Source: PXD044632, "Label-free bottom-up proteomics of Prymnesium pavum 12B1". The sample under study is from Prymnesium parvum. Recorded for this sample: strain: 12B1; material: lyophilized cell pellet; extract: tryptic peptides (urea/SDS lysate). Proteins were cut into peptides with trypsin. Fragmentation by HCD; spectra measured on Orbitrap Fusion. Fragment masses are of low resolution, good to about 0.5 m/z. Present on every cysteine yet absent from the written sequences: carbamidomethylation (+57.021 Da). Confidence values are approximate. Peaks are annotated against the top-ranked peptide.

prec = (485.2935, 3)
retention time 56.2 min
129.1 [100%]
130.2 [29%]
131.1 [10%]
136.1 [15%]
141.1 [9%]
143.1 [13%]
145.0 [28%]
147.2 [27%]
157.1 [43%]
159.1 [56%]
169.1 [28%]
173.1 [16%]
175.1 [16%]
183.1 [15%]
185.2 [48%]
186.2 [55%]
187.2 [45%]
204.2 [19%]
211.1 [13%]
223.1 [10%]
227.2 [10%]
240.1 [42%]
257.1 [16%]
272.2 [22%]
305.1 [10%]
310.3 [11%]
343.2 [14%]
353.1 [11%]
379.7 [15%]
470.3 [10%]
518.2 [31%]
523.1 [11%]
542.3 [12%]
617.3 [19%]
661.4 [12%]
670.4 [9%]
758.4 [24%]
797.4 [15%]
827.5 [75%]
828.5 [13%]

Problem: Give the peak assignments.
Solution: 147.2 -> y_1 +K, 204.2 -> y_2 +G, 305.1 -> y_3 +T, 518.2 -> y_6 +AAA, 617.3 -> y_7 +V, 827.5 -> y_9 +PL, 542.3 -> y_12²⁺ +AGK, 129.1 -> y_1-H2O, 186.2 -> y_2-H2O, 169.1 -> b_2-H2O, 240.1 -> b_3-H2O, 159.1 -> a_2, 828.5 -> y_9 iso1

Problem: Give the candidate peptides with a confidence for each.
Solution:
- VSALAGKPLVAAATGK | 0.99

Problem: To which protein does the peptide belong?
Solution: Uncharacterized protein (AB1Y20_006389, A0AB34J4L5), residues 124 to 139.

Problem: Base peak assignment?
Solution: Peak m/z 129.1 -> y_1-H2O: the last residue (K), charge 1+ after loss of water.

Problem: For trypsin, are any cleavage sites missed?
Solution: No.